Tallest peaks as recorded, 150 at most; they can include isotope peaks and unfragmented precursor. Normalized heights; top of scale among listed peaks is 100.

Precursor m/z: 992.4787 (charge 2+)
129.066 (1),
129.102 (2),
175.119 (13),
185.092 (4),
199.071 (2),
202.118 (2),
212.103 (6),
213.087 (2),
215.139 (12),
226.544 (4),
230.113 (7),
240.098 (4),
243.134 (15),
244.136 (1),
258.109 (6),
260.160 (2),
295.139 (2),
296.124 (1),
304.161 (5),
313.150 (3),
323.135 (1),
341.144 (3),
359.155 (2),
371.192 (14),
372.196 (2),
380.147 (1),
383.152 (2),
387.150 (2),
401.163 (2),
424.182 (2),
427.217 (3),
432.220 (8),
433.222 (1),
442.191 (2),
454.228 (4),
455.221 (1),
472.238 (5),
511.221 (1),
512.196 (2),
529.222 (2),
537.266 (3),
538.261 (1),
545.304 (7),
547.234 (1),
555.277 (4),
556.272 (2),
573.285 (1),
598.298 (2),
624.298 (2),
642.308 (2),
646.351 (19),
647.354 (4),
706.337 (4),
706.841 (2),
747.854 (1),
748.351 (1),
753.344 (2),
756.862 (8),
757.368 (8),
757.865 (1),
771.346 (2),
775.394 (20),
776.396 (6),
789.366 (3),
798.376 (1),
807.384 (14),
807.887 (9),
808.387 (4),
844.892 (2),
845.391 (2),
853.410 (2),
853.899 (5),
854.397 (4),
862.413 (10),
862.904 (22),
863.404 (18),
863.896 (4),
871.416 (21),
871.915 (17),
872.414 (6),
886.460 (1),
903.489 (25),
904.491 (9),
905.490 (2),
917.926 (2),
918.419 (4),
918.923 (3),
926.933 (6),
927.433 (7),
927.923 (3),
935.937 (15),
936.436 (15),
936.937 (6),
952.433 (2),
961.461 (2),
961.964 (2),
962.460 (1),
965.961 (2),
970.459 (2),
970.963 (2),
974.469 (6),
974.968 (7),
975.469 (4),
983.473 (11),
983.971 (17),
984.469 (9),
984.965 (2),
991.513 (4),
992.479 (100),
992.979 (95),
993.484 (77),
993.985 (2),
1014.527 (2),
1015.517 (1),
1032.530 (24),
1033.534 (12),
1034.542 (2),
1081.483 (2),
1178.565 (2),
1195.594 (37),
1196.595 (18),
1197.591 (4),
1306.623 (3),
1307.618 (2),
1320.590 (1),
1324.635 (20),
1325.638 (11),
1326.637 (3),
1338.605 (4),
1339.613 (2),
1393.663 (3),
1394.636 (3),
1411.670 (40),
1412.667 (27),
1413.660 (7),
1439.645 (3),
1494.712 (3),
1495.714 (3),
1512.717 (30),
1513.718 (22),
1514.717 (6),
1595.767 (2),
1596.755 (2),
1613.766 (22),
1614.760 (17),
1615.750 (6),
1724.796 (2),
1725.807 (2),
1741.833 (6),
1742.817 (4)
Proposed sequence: IEQTTSEYEKETLQER
Est. probability: 99%
Also possible: none found
Modifications: none | Chemical formula: C83H134N22O34 | Calculated monoisotopic mass: 1982.9433 Da | Error: -0.2 ppm | Explained intensity: 90% | Bonds covered: 15 of 15 | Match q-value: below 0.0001 | Protein match: Chaperonin GroEL (groEL, H9U9J6) | Species: Fervidobacterium pennivorans | Precursor neutral mass: 1982.943 Da | Cleavage: one end was not made by the enzyme | Order not shown by the fragments: none
Annotated peaks: {"175.119": "y1", "202.118": "internal QT-CO", "212.103": "internal QT-H2O", "215.139": "a2", "230.113": "internal QT", "240.098": "internal EQ-H2O", "243.134": "b2", "244.136": "b2 isotope", "258.109": "internal EQ", "304.161": "y2", "341.144": "internal EQT-H2O", "359.155": "internal EQT", "371.192": "b3", "372.196": "b3 isotope", "380.147": "internal SEY", "432.220": "y3", "433.222": "y3 isotope", "454.228": "b4-H2O", "472.238": "b4", "545.304": "y4", "555.277": "b5-H2O", "573.285": "b5", "598.298": "y9(2+)", "642.308": "b6-H2O", "646.351": "y5", "647.354": "y5 isotope", "706.337": "y11(2+)", "706.841": "y11(2+) isotope", "747.854": "y12-H2O(2+)", "748.351": "y12-NH3(2+)", "756.862": "y12(2+)", "757.368": "y12(2+) isotope", "757.865": "y12(2+) 2nd isotope", "771.346": "b7-H2O", "775.394": "y6", "776.396": "y6 isotope", "789.366": "b7", "798.376": "y13-H2O(2+)", "807.384": "y13(2+)", "807.887": "y13(2+) isotope", "808.387": "y13(2+) 2nd isotope", "862.413": "y14-H2O(2+)", "862.904": "y14-NH3(2+)", "863.404": "y14-NH3(2+) isotope", "871.416": "y14(2+)", "871.915": "y14(2+) isotope", "872.414": "y14(2+) 2nd isotope", "886.460": "y7-NH3", "903.489": "y7", "904.491": "y7 isotope", "905.490": "y7 2nd isotope", "926.933": "y15-H2O(2+)", "927.433": "y15-H2O(2+) isotope", "935.937": "y15(2+)", "936.436": "y15(2+) isotope", "936.937": "y15(2+) 2nd isotope", "952.433": "b8", "983.473": "p-H2O(2+)", "983.971": "p-NH3(2+)", "984.469": "p-NH3(2+) isotope", "984.965": "p-NH3(2+) 2nd isotope", "992.479": "p(2+)", "992.979": "p(2+) isotope", "993.484": "p(2+) 2nd isotope", "993.985": "p(2+) 3rd isotope", "1014.527": "y8-H2O", "1032.530": "y8", "1033.534": "y8 isotope", "1034.542": "y8 2nd isotope", "1178.565": "y9-NH3", "1195.594": "y9", "1196.595": "y9 isotope", "1197.591": "y9 2nd isotope", "1306.623": "y10-H2O", "1307.618": "y10-H2O isotope", "1320.590": "b11-H2O", "1324.635": "y10", "1325.638": "y10 isotope", "1326.637": "y10 2nd isotope", "1338.605": "b11", "1339.613": "b11 isotope", "1393.663": "y11-H2O", "1394.636": "y11-NH3", "1411.670": "y11", "1412.667": "y11 isotope", "1413.660": "y11 2nd isotope", "1439.645": "b12", "1494.712": "y12-H2O", "1495.714": "y12-H2O isotope", "1512.717": "y12", "1513.718": "y12 isotope", "1514.717": "y12 2nd isotope", "1595.767": "y13-H2O", "1613.766": "y13", "1614.760": "y13 isotope", "1615.750": "y13 2nd isotope", "1724.796": "y14-NH3", "1725.807": "y14-NH3 isotope", "1741.833": "y14"}

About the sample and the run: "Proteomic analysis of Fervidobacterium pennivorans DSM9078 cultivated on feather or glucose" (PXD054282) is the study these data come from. The sample was sourced from Fervidobacterium pennivorans DSM 9078. Experimental condition: strain: DSM 9078; genome: CP003260. Peptides were generated by digestion with trypsin. Spectra were acquired on Orbitrap Exploris 480.